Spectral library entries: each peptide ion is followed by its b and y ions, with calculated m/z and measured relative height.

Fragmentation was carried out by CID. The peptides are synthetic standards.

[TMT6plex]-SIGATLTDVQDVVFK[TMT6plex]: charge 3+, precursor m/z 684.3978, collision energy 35
    [376.276,43] [y1]
    [418.758,3] [y5++]
    [430.286,5] [b2]
    [482.787,5] [y6++]
    [523.344,100] [y2]
    [532.321,5] [y7++]
    [558.345,9] [b4]
    [589.835,3] [y8++]
    [622.413,69] [y3]
    [640.358,19] [y9++]
    [659.393,10] [b5]
    [721.481,9] [y4]
    [747.424,3] [y11++]
    [772.477,12] [b6]
    [811.454,3] [y13++]
    [836.508,9] [y5]
    [873.524,10] [b7]
    [964.567,7] [y6]
    [988.551,9] [b8]
    [1087.620,10] [b9]

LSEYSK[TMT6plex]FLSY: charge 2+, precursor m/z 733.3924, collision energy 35
    [269.113,13] [y2]
    [330.166,3] [b3]
    [382.197,5] [y3]
    [443.765,2] [y5++]
    [469.263,4] [b6++]
    [487.281,2] [y6++]
    [493.229,6] [b4]
    [529.266,26] [y4]
    [542.797,16] [b7++]
    [568.813,15] [y7++]
    [580.261,2] [b5]
    [599.339,64] [b8++]
    [633.334,4] [y8++]
    [642.855,100] [b9++]
    [676.850,6] [y9++]
    [886.524,9] [y5]
    [937.519,27] [b6]
    [973.556,15] [y6]
    [1084.588,19] [b7]
    [1136.619,6] [y7]
    [1197.672,21] [b8]
    [1265.661,1] [y8]

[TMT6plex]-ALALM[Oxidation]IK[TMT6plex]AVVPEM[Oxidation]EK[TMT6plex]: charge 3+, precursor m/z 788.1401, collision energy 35
    [376.276,3] [y1]
    [608.399,6] [b7++]
    [643.917,6] [b8++]
    [693.451,19] [b9++]
    [742.986,34] [b10++]
    [745.448,100] [b5]
    [878.449,22] [y5]
    [977.518,6] [y6]

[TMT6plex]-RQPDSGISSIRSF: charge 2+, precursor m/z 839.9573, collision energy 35
    [386.271,5] [b1]
    [409.219,2] [y3]
    [514.330,5] [b2]
    [522.303,2] [y4]
    [535.793,1] [b8++]
    [579.309,3] [b9++]
    [609.336,2] [y5]
    [611.383,2] [b3]
    [635.851,2] [b10++]
    [647.325,1] [y12++]
    [696.367,5] [y6]
    [713.902,13] [b11++]
    [726.410,91] [b4]
    [757.418,11] [b12++]
    [809.452,18] [y7]
    [813.442,4] [b5]
    [866.473,3] [y8]
    [953.505,100] [y9]
    [983.547,2] [b7]
    [1068.532,1] [y10]
    [1070.579,2] [b8]
    [1157.611,2] [b9]
    [1165.585,13] [y11]
    [1270.695,2] [b10]
    [1293.643,3] [y12]

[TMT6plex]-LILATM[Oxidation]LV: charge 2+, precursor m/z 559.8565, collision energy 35
    [231.170,9] [y2]
    [343.254,2] [b1]
    [378.206,4] [y3]
    [456.338,12] [b2]
    [479.253,19] [y4]
    [550.291,100] [y5]
    [569.422,4] [b3]
    [640.460,10] [b4]
    [663.375,9] [y6]
    [741.507,7] [b5]
    [776.459,1] [y7]
    [888.543,35] [b6]
    [1001.627,2] [b7]

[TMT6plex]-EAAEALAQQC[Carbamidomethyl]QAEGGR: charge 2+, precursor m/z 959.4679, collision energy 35
    [289.162,13] [y3]
    [359.213,31] [b1]
    [418.204,6] [y4]
    [430.250,35] [b2]
    [489.242,10] [y5]
    [501.287,44] [b3]
    [609.288,1] [y11++]
    [617.300,8] [y6]
    [630.330,100] [b4]
    [701.367,90] [b5]
    [777.331,30] [y7]
    [814.451,92] [b6]
    [885.488,62] [b7]
    [905.389,27] [y8]
    [1013.547,29] [b8]
    [1033.448,51] [y9]
    [1104.485,82] [y10]
    [1141.605,22] [b9]
    [1217.569,43] [y11]
    [1288.606,59] [y12]
    [1301.636,6] [b10]
    [1417.649,19] [y13]
    [1429.694,7] [b11]
    [1488.686,17] [y14]
    [1500.731,8] [b12]
    [1559.723,29] [y15]
    [1629.774,16] [b13]
    [1743.817,7] [b15]

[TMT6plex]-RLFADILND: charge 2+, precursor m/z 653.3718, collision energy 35
    [248.088,8] [y2]
    [359.234,3] [b4++]
    [361.172,2] [y3]
    [386.271,4] [b1]
    [416.748,97] [b5++]
    [473.290,23] [b6++]
    [474.256,7] [y4]
    [499.355,3] [b2]
    [529.832,30] [b7++]
    [586.853,100] [b8++]
    [589.283,5] [y5]
    [646.424,12] [b3]
    [717.461,4] [b4]
    [807.388,1] [y7]
    [832.488,27] [b5]
    [920.472,2] [y8]
    [945.572,13] [b6]
    [1058.656,18] [b7]

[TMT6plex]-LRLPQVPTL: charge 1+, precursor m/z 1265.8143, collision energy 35
    [499.355,79] [b2]
    [612.439,44] [b3]
    [654.382,12] [y6]
    [709.492,29] [b4]
    [767.466,15] [y7]
    [837.551,68] [b5]
    [923.567,24] [y8]
    [936.619,76] [b6]
    [1033.672,6] [b7]
    [1134.720,100] [b8]

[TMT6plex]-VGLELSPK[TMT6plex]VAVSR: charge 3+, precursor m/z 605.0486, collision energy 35
    [175.119,1] [y1]
    [262.151,1] [y2]
    [329.239,9] [b1]
    [361.219,1] [y3]
    [386.260,9] [b2]
    [432.257,4] [y4]
    [493.321,28] [y7++]
    [499.344,13] [b3]
    [531.325,5] [y5]
    [536.837,9] [y8++]
    [593.379,59] [y9++]
    [628.387,30] [b4]
    [641.910,11] [b8++]
    [657.901,13] [y10++]
    [691.445,22] [b9++]
    [714.443,9] [y11++]
    [726.963,34] [b10++]
    [741.471,14] [b5]
    [742.954,73] [y12++]
    [776.497,32] [b11++]
    [820.013,25] [b12++]
    [828.503,100] [b6]
    [925.556,1] [b7]
    [985.636,8] [y7]
    [1072.668,4] [y8]
    [1185.752,1] [y9]
    [1314.794,3] [y10]

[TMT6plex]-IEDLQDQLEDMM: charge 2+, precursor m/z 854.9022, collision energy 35
    [281.099,6] [y2]
    [343.254,9] [b1]
    [396.126,9] [y3]
    [472.297,12] [b2]
    [525.168,16] [y4]
    [587.324,9] [b3]
    [638.252,22] [y5]
    [700.408,34] [b4]
    [766.311,9] [y6]
    [828.466,100] [b5]
    [881.338,19] [y7]
    [943.493,25] [b6]
    [1009.396,16] [y8]
    [1071.552,84] [b7]
    [1184.636,44] [b8]
    [1237.508,6] [y10]
    [1313.679,34] [b9]
    [1366.550,6] [y11]
    [1428.706,31] [b10]

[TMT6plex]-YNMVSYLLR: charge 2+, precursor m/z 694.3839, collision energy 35
    [288.203,6] [y2]
    [393.234,36] [b1]
    [401.287,6] [y3]
    [507.276,37] [b2]
    [564.350,13] [y4]
    [638.317,46] [b3]
    [651.382,41] [y5]
    [737.385,51] [b4]
    [750.451,29] [y6]
    [824.417,52] [b5]
    [881.491,36] [y7]
    [987.481,79] [b6]
    [995.534,89] [y8]
    [1100.565,100] [b7]
    [1213.649,67] [b8]

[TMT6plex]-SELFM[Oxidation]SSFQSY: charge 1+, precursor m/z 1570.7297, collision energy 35
    [446.245,6] [b2]
    [559.329,20] [b3]
    [706.397,47] [b4]
    [853.433,21] [b5]
    [940.465,16] [b6]
    [1012.408,3] [y8]
    [1027.497,27] [b7]
    [1125.492,2] [y9]
    [1174.565,31] [b8]
    [1302.624,87] [b9]
    [1389.656,100] [b10]